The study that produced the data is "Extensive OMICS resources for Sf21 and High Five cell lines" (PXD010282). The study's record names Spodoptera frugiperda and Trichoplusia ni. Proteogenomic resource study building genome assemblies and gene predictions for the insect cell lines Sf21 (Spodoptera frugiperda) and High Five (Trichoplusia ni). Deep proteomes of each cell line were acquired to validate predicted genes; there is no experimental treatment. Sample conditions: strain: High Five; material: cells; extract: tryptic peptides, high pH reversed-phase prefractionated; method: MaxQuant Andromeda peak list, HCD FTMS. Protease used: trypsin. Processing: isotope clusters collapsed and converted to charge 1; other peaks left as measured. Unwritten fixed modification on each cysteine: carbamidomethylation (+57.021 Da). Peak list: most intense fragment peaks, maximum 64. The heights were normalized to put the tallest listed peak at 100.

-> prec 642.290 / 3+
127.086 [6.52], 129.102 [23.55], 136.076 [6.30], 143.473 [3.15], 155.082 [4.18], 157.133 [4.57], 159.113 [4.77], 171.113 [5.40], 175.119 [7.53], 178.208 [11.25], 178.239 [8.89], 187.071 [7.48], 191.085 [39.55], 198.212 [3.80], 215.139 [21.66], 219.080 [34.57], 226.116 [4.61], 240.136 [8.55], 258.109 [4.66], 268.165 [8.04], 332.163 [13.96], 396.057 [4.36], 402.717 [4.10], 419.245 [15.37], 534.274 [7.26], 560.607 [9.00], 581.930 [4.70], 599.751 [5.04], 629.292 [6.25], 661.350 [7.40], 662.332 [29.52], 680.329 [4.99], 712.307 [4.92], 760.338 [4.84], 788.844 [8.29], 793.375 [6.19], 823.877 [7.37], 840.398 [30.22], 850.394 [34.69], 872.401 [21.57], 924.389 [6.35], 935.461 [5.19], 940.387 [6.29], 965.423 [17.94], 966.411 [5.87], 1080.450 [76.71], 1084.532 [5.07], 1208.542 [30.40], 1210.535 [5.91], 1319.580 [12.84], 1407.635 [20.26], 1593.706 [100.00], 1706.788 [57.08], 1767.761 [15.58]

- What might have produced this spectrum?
  M(ox)ALGEAQKDDGMQDMLR - 0.99

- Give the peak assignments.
  175.119 [y1 +R]; 419.245 [y3 +ML]; 534.274 [y4 +D]; 662.332 [y5 +Q]; 793.375 [y6 +M]; 850.394 [y7 +G]; 965.423 [y8 +D]; 1080.450 [y9 +D]; 1208.542 [y10 +K]; 1407.635 [y12 +AQ]; 1593.706 [y14 +GE]; 1706.788 [y15 +L]; 219.080 [b2 +M(ox)A]; 332.163 [b3 +L]; 1319.580 [y11-NH3]; 760.338 [y13-NH3²⁺]; 788.844 [y14-NH3²⁺]; 155.082 [b2-CH4SO]; 268.165 [b3-CH4SO]; 191.085 [a2]; 171.113 [int(LG)]; 187.071 [int(GE)]; 258.109 [int(GEA)]

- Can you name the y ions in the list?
  y1, y3, y4, y5, y6, y7, y8, y9, y10, y12, y14 and y15.